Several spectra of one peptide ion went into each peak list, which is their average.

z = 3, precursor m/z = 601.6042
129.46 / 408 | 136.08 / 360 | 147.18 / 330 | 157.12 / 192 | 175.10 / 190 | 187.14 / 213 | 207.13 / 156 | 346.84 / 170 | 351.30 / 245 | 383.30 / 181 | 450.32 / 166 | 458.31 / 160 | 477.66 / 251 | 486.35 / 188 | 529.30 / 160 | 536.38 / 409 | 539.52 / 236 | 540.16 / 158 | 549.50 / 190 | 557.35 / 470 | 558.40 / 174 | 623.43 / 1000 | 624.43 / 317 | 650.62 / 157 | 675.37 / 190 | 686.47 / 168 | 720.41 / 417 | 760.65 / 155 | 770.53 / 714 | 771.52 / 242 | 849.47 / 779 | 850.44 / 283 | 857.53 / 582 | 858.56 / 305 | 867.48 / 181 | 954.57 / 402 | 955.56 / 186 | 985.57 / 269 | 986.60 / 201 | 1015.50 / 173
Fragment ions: immonium Y (136.08); y1+ (147.18); b2-H2O+ (157.12); b2+ (175.10); y3+ (351.30); a5+ (458.31); y9++ (477.66); b5+ (486.35); a6+ (529.30); y5+ (536.38); b6+ (557.35); b6+ 13C (558.40); y6+ (623.43); y6+ 13C (624.43); y12-H2O++ (650.62); b7+ (720.41); y7+ (770.53); b8+ (849.47); b8+ 13C (850.44); y8+ (857.53); y9+ (954.57); y9+ 13C (955.56); b10-H2O+ (1015.50)
Leading candidate: SSSSHAYEPSFSGQGFK
Probability: 99%
Other contenders: none close
Theoretical neutral mass: 1801.7907 Da
Explained intensity: 69%
Order taken from the database: S3-H5, G13-Q14, G15-F16

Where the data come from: The analysed material came from Zea mays. Fragmentation mode: HCD. Low-resolution MS/MS; allow 0.5 m/z on fragment masses.